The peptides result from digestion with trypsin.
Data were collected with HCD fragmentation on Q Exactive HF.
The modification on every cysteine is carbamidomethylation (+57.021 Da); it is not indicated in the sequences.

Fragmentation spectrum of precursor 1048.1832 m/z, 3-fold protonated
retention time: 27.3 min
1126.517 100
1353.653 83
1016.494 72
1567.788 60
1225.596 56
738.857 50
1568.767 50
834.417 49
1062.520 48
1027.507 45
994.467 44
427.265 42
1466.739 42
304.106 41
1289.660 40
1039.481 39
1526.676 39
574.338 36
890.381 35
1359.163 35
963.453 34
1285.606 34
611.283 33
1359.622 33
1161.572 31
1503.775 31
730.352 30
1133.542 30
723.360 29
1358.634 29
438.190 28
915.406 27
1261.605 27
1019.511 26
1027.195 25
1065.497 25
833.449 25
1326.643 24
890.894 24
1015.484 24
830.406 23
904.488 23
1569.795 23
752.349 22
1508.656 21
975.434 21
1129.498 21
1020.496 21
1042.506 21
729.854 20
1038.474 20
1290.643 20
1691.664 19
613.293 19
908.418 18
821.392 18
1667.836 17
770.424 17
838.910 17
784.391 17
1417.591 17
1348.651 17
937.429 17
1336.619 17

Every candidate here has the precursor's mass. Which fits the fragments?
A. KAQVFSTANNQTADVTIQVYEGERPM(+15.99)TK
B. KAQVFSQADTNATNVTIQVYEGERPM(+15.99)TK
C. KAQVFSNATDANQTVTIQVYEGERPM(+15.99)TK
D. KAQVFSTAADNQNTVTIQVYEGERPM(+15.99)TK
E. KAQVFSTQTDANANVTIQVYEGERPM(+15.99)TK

Best fit: D
b and y ion matches: 16 for A, 15 for B, 16 for C, 20 for D and 14 for E.

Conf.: 0.99
Assignments:
* 1126.52 = y9
* 1353.65 = y11
* 1567.79 = y13
* 1225.60 = y10
* 738.86 = b14++
* 834.42 = y7
* 1062.52 = y18++
* 427.27 = b4
* 1466.74 = y12
* 574.34 = b5
* 963.45 = y8
* 1503.78 = y13-CH4SO
* 730.35 = b14-NH3++
* 1133.54 = b11
* 1358.63 = y24++
* 1261.61 = b12
* 1019.51 = b10
* 833.45 = b8
* 1326.64 = y24-CH4SO++
* 830.41 = b16-NH3++
* 904.49 = b9
* 1042.51 = precursor-NH3+++
* 729.85 = b14-H2O++
* 613.29 = y10++
* 838.91 = b16++
* 784.39 = y13++
* 1336.62 = y11-NH3